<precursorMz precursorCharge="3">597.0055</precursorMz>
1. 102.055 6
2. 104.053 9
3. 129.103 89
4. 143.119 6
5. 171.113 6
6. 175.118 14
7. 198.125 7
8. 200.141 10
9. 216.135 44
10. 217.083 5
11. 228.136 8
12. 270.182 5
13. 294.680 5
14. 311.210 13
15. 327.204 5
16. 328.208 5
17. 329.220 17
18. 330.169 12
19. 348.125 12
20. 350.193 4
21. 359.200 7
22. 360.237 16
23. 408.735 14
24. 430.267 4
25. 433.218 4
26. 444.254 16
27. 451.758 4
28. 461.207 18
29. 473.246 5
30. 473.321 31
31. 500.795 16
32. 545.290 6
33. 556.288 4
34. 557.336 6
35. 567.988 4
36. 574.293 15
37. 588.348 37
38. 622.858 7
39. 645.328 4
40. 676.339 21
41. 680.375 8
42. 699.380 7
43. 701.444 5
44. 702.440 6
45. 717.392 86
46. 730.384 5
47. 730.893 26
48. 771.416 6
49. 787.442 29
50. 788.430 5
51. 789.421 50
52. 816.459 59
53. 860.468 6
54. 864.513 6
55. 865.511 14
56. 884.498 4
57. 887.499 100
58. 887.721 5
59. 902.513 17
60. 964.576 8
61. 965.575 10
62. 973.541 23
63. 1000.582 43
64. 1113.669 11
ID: SKITDMLLAVEDIGKR - 0.99
Modified residues: none; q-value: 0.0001
Peaks accounted for:
mz,ion
175.118,y1
360.237,y3
473.321,y4
588.348,y5
294.680,y5^2
717.392,y6
359.200,y6^2
816.459,y7
408.735,y7^2
887.499,y8
444.254,y8^2
1000.582,y9
500.795,y9^2
1113.669,y10
557.336,y10^2
622.858,y11^2
680.375,y12^2
730.893,y13^2
787.442,y14^2
216.135,b2
329.220,b3
430.267,b4
545.290,b5
676.339,b6
789.421,b7
902.513,b8
451.758,b8^2
973.541,b9
699.380,y6-H2O
350.193,y6-H2O^2
198.125,b2-H2O
311.210,b3-H2O
771.416,b7-H2O
884.498,b8-H2O
143.119,internal AV-CO
171.113,internal AV
217.083,internal TD
330.169,internal ITD
348.125,internal TDM
461.207,internal ITDM
473.246,internal DMLL
102.055,immonium E
104.053,immonium M

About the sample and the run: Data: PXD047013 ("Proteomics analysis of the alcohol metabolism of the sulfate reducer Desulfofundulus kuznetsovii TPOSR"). Sample organism: Desulfofundulus sp. TPOSR. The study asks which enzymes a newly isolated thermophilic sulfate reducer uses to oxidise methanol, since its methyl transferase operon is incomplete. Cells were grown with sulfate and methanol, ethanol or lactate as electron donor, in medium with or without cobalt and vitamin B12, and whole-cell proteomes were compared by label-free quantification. Sample conditions: strain: TPOSR (DSM 110707); genome: GCF_011393055.1; material: cells; treatment: lactate (20 mM) as electron donor; time: mid-exponential phase. Digestion: trypsin. Run on Orbitrap Exploris 480, fragmented with HCD.